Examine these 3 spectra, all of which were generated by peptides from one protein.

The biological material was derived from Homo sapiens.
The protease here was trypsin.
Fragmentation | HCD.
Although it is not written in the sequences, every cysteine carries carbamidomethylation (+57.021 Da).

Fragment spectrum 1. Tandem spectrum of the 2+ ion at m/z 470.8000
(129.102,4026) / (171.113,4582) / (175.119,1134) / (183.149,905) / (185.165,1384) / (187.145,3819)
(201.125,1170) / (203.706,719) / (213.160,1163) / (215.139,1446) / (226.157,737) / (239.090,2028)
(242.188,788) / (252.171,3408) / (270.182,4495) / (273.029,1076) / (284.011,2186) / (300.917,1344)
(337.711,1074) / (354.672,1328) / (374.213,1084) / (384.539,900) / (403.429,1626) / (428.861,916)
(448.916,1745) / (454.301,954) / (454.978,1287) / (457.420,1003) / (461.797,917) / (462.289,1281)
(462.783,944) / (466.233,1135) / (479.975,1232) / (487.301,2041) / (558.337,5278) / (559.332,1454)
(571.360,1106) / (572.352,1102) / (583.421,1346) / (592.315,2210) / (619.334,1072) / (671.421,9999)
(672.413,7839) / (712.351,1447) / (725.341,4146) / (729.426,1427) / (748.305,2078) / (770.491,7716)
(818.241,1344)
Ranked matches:
  [+42.0106]-KVLALQAR	0.99
Identified fragments: 171.113 is b(1); 175.119 is y(1); 185.165 is internal VL-CO; 213.160 is internal VL; 242.188 is a(2); 252.171 is b(2)-H2O; 270.182 is b(2); 374.213 is y(3); 454.301 is b(4); 461.797 is p-H2O++; 462.289 is p-NH3++; 487.301 is y(4); 558.337 is y(5); 671.421 is y(6); 770.491 is y(7)

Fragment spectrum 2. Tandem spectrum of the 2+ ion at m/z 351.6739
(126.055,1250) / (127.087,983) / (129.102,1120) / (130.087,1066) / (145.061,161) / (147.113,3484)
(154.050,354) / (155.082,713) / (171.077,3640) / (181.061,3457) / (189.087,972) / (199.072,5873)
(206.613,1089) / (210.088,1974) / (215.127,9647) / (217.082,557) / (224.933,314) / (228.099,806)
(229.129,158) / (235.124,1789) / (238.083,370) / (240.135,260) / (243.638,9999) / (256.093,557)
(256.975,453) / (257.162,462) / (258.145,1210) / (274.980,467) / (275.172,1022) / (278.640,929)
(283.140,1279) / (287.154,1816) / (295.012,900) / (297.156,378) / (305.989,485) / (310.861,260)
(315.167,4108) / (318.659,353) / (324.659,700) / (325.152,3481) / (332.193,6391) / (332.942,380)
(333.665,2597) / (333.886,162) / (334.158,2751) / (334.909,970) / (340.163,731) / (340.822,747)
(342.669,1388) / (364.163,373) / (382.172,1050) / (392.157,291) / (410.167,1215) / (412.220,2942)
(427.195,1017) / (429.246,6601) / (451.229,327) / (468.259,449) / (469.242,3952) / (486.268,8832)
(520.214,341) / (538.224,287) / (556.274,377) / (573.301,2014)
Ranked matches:
  ESGPGQK	0.99
Identified fragments: 127.087 is internal GP-CO; 129.102 is y(1)-H2O; 130.087 is y(1)-NH3; 145.061 is internal SG; 147.113 is y(1); 155.082 is internal GP; 189.087 is a(2); 199.072 is b(2)-H2O; 206.613 is y(4)-NH3++; 215.127 is y(4)++; 217.082 is b(2); 235.124 is y(5)-NH3++; 243.638 is y(5)++; 256.093 is b(3)-H2O; 257.162 is y(2)-H2O; 258.145 is y(2)-NH3; 275.172 is y(2); 278.640 is y(6)-NH3++; 283.140 is internal PGQ; 287.154 is y(6)++; 315.167 is y(3)-NH3; 332.193 is y(3); 340.163 is internal GPGQ; 342.669 is p-H2O++; 410.167 is b(5)-H2O; 412.220 is y(4)-NH3; 429.246 is y(4); 469.242 is y(5)-NH3; 486.268 is y(5); 538.224 is b(6)-H2O; 556.274 is y(6)-NH3; 573.301 is y(6)

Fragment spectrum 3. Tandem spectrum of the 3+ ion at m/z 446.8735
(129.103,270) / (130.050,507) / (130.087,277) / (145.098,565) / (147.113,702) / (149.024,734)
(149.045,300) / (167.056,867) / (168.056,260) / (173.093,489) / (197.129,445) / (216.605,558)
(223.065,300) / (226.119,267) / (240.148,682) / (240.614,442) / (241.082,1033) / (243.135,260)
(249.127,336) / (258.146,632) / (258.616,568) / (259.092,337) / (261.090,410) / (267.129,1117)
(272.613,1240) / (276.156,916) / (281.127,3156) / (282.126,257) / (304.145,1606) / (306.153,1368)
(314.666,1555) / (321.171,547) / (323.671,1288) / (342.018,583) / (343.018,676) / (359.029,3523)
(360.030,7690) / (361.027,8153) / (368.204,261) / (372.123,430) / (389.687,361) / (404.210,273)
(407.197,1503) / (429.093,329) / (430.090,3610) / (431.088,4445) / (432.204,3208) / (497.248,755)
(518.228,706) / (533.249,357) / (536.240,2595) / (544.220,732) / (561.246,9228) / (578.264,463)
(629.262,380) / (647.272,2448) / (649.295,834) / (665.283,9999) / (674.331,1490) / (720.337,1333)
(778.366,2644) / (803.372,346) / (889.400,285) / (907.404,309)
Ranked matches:
  RM[+15.9949]QEIEEMEK	0.99
Identified fragments: 129.103 is y(1)-H2O; 130.087 is y(1)-NH3; 147.113 is y(1); 216.605 is b(3)++; 240.148 is b(2)-CH4SO; 241.082 is internal EE-H2O; 243.135 is internal EI; 258.146 is y(2)-H2O; 259.092 is internal EE; 261.090 is internal EM; 272.613 is b(4)-NH3++; 276.156 is y(2); 281.127 is b(4)++; 304.145 is b(2); 368.204 is b(3)-CH4SO; 389.687 is y(6)++; 404.210 is a(3); 407.197 is y(3); 432.204 is b(3); 497.248 is b(4)-CH4SO; 518.228 is y(4)-H2O; 533.249 is a(4); 536.240 is y(4); 544.220 is b(4)-NH3; 561.246 is b(4); 647.272 is y(5)-H2O; 665.283 is y(5); 674.331 is b(5); 778.366 is y(6); 803.372 is b(6); 889.400 is y(7)-H2O; 907.404 is y(7)

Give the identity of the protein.
SRSF protein kinase 1 (SRPK1, Q96SB4).

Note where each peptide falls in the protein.
KVLALQAR (4-11), RMQEIEEMEK (285-294), ESGPGQK (295-301).

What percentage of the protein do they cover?
Sequence coverage: 25/655 residues, 4%.